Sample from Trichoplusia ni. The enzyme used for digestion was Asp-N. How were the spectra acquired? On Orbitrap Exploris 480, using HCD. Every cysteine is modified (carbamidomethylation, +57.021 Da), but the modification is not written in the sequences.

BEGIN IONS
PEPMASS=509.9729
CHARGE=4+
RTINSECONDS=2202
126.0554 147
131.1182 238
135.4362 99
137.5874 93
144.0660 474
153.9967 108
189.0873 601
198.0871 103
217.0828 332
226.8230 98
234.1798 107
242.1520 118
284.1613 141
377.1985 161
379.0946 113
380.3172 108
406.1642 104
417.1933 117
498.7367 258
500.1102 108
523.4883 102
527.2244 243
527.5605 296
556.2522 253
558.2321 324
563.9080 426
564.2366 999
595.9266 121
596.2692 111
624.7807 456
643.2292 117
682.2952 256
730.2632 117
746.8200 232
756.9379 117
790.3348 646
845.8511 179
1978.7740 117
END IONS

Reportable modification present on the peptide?
No modifications to list.

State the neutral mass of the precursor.
The neutral mass is 2035.862 Da, from (m/z − 1.00728) × 4.

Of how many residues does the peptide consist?
It has 16 residues.

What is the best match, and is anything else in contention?
DTLQSEDHDQDRYMQR [99%]

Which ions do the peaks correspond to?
[(377.20, "y5^2"), (498.74, "y7^2"), (556.25, "y8^2"), (624.78, "y9^2"), (682.30, "y10^2"), (746.82, "y11^2"), (790.33, "y12^2"), (527.22, "y12^3"), (217.08, "b2"), (417.19, "y3-NH3"), (845.85, "y13-NH3^2"), (189.09, "a2"), (242.15, "int LQ"), (527.56, "y12^3 M+1")]

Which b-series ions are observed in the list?
b2.

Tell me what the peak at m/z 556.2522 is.
m/z 556.2522 is due to y8^2, that is, the last 8 residues (DQDRYMQR), charge 2+.